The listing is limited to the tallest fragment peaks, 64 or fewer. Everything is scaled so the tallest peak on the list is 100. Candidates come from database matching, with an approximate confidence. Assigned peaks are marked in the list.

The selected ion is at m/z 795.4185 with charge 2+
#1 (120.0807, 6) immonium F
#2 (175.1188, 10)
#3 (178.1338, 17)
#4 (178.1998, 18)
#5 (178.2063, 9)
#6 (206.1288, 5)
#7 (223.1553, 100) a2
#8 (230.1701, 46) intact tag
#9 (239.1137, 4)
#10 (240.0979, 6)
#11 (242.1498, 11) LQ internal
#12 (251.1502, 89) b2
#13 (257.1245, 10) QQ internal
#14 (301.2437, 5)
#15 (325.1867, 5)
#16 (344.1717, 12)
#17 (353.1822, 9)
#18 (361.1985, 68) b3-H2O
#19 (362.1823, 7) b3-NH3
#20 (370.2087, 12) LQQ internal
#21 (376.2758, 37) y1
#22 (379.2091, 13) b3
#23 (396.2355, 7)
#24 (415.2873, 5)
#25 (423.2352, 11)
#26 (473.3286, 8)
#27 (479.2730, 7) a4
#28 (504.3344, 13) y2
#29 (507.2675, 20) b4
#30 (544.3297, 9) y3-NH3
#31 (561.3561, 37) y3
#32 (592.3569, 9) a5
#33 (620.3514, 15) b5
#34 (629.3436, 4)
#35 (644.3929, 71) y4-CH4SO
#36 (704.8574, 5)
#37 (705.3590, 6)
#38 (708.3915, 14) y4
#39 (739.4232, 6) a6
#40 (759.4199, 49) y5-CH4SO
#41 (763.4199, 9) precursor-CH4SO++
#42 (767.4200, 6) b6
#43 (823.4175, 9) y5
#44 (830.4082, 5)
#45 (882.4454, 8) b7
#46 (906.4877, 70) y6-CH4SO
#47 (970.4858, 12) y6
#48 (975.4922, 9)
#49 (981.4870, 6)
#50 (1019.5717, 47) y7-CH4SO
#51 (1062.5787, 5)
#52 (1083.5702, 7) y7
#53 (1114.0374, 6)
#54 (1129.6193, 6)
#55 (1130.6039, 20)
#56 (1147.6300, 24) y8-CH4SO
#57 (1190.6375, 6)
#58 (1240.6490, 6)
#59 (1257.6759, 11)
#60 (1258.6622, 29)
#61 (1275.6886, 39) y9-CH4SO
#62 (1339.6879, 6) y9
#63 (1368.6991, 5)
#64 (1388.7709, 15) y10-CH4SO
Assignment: HLQQLFDM[+15.9949]GQK[+229.1629] (confidence 99%)
Modified residues: oxidation on M8 and a TMT 6/10/11-plex tag on K11
Intensity explained: 77%
Protein match: Hydroxylysine kinase (Hykk, Q5U5V2)
Position in protein: 347-357
Precursor neutral mass: 1588.822 Da
Order not shown by the fragments: H1-L2

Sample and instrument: Taxon: Mus musculus. Experimental condition: run type: fraction series; material: liver; genotype: Hlcs floxed; time: 24 h fasted; tmt mix: eGFP-injected control and iCre-injected Hlcs liver knockout; fraction: 1. Digested with trypsin. Setup: Orbitrap Fusion Lumos, HCD.